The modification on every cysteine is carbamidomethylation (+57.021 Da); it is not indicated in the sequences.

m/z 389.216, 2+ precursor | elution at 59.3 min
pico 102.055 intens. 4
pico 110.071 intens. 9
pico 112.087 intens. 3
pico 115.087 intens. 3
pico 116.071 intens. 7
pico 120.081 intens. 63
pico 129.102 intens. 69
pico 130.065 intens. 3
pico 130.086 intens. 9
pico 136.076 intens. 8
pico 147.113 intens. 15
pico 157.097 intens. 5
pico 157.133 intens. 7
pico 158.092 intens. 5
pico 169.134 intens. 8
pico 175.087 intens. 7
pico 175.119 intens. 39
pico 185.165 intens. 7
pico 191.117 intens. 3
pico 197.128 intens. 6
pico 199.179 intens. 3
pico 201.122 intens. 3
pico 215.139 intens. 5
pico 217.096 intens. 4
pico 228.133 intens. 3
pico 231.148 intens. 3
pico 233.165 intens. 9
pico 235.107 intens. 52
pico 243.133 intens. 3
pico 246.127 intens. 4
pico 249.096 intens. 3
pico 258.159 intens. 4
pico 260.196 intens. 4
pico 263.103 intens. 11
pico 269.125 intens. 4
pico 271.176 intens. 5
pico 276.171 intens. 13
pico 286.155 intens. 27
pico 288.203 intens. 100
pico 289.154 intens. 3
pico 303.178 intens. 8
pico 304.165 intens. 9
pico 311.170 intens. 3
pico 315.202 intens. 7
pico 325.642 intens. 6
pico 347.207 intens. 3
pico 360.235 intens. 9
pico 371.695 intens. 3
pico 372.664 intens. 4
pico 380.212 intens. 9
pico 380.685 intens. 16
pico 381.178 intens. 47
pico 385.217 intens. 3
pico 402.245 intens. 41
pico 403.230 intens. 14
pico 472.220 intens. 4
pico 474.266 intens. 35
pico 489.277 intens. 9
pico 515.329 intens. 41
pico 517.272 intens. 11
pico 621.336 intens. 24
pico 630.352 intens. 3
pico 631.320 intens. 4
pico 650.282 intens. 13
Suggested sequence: unidentified

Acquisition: Derived from Mus musculus. Sample details: genotype: wild type; material: kidney; extract: integral membrane fraction (carbonate-extracted); time: adult. Digest: trypsin.